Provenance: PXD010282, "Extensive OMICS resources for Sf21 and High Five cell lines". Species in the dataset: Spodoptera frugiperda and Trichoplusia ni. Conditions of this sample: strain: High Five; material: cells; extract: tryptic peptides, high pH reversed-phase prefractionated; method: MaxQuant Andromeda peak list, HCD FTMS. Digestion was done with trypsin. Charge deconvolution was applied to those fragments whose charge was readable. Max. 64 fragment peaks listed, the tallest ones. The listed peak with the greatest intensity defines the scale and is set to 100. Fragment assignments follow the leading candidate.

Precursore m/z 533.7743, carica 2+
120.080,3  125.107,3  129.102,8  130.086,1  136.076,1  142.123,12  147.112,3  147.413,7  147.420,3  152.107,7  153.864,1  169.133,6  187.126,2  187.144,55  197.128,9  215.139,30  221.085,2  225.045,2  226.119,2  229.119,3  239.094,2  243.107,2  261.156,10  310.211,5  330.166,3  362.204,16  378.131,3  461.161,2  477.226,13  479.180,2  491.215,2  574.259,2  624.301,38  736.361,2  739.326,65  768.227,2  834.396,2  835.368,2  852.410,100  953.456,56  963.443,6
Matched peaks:
120.080  F immonium
129.102  y(1)-H2O
130.086  y(1)-NH3
147.112  y(1)
187.144  a(2)
197.128  b(2)-H2O
215.139  b(2)
229.119  internal-LD
261.156  y(2)
310.211  b(3)-H2O
330.166  internal-TLD
362.204  y(3)
378.131  internal-DFD
477.226  y(4)
479.180  internal-DFDT
491.215  internal-LDFD
624.301  y(5)
739.326  y(6)
834.396  y(7)-H2O
852.410  y(7)
953.456  y(8)
Sequences that fit:
- LTLDFDTNK | 99%
Modified residues: none | Formula: C47H75N11O17 | Precursor error: -0.2 ppm | Matched intensity: 87% | Neutral mass: 1065.534 Da